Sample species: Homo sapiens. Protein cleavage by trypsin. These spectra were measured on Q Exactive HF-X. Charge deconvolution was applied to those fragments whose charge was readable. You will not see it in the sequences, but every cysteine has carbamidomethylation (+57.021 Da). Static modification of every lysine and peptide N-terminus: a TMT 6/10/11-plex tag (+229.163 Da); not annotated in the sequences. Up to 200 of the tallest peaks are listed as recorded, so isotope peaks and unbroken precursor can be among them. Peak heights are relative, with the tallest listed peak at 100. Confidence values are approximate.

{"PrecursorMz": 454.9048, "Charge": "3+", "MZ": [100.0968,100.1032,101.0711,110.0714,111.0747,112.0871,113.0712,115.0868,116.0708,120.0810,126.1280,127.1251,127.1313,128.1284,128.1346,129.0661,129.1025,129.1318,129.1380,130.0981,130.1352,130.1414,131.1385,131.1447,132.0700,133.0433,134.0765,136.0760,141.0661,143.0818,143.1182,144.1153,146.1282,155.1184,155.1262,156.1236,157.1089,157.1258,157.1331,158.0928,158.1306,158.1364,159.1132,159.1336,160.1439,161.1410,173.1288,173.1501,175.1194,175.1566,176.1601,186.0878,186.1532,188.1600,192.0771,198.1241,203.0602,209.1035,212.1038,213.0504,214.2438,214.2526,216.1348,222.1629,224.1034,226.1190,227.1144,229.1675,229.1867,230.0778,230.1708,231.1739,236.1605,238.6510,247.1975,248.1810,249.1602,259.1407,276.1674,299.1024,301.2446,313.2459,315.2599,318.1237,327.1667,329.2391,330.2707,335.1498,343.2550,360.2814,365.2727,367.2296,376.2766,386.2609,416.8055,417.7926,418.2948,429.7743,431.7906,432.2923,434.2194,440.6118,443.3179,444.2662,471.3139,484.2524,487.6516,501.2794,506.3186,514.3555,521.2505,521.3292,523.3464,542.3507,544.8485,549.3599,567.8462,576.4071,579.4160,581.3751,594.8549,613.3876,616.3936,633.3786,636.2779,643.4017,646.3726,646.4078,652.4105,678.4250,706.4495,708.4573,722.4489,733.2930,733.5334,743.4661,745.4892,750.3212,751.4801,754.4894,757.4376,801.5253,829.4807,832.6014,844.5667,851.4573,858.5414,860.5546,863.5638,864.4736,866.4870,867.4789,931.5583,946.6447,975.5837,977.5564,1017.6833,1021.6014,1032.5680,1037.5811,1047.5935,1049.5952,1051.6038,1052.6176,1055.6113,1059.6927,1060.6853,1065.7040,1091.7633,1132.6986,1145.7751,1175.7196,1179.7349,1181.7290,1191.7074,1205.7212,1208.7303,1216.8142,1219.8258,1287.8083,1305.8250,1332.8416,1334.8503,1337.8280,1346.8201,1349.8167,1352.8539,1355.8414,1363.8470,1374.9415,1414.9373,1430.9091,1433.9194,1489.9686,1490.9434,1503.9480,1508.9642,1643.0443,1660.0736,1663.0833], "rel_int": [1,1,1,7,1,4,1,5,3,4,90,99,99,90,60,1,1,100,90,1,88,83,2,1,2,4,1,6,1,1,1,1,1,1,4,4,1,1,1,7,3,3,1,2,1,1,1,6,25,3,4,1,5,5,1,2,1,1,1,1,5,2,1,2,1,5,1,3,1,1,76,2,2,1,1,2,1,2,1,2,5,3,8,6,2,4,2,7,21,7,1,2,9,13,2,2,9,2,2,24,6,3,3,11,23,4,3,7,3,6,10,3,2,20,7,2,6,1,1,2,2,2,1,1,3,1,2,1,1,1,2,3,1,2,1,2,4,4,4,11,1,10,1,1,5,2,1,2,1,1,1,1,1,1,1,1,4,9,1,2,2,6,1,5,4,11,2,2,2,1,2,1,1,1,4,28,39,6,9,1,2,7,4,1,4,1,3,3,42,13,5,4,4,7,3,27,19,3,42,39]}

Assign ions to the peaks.
175.1194 → y1 +R
335.1498 → y2 +C
434.2194 → y3 +V
521.2505 → y4 +S
636.2779 → y5 +D
750.3212 → y6 +N
343.2550 → b1 +L
471.3139 → b2 +Q
542.3507 → b3 +A
613.3876 → b4 +A
157.1089 → y1-H2O
158.0928 → y1-NH3
318.1237 → y2-NH3
733.2930 → y6-NH3
315.2599 → a1
443.3179 → a2
514.3555 → a3
101.0711 → imm Q
112.0871 → imm R-NH3
133.0433 → imm C(cam)
230.1708 → whole tag
126.1280 → reporter ion
127.1251 → reporter ion
127.1313 → reporter ion
128.1284 → reporter ion
128.1346 → reporter ion
129.1318 → reporter ion
129.1380 → reporter ion
130.1352 → reporter ion
130.1414 → reporter ion
131.1385 → reporter ion
131.1447 → reporter ion
231.1739 → whole tag isotope

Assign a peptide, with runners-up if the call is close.
LQAANDSVCR - confident

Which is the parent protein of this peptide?
Biogenesis of lysosome-related organelles complex 1 subunit 5 (BLOC1S5, Q8TDH9), residues 109 to 118.

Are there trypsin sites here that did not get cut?
No missed cleavages.

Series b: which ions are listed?
b1, b2, b3 and b4.

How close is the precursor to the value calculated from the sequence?
Expected m/z 454.9048; deviation +0.1 ppm.